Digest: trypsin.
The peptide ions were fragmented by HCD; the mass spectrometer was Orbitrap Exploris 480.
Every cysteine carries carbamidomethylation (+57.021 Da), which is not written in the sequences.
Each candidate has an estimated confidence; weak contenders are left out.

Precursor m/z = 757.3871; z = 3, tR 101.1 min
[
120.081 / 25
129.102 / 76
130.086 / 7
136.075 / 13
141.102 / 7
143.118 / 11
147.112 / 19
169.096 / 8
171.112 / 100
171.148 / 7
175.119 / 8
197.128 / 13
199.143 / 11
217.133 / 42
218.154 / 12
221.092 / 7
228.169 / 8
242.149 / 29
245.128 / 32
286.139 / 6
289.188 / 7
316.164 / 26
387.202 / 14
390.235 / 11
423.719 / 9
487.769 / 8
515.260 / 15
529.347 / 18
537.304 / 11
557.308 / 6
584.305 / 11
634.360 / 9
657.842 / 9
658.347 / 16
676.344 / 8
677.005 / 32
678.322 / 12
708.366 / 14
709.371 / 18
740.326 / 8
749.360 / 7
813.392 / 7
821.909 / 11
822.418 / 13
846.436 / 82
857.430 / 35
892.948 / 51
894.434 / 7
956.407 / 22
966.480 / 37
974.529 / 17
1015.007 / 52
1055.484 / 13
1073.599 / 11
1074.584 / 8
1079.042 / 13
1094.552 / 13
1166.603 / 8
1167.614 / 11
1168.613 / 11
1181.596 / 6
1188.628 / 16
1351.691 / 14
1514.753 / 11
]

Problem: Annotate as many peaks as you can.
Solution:
147.112,y1 +K
289.188,y3 +AA
390.235,y4 +T
634.360,y6 +MI
846.436,y8 +PD
423.719,y8 2+
974.529,y9 +K
487.769,y9 2+
1073.599,y10 +V
537.304,y10 2+
1188.628,y11 +D
1351.691,y12 +Y
676.344,y12 2+
1514.753,y13 +Y
821.909,y14 2+ +Q
857.430,y15 2+ +A
892.948,y16 2+ +A
966.480,y17 2+ +F
1015.007,y18 2+ +P
677.005,y18 3+
1079.042,y20 2+ +GA
171.112,b2 +LG
242.149,b3 +A
557.308,b6 +PFA
129.102,y1-H2O
130.086,y1-NH3
749.360,y13-NH3 2+
813.392,y14-NH3 2+
143.118,a2
141.102,int AP-CO
169.096,int AP
217.133,int PF-CO
228.169,int VK
245.128,int PF
316.164,int APF
387.202,int APFA
515.260,int PFAAQ
678.322,int PFAAQY
120.081,immonium F
136.075,immonium Y

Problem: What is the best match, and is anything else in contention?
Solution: LGAPFAAQYYDVKPDMITAAK
Estimated confidence: 0.99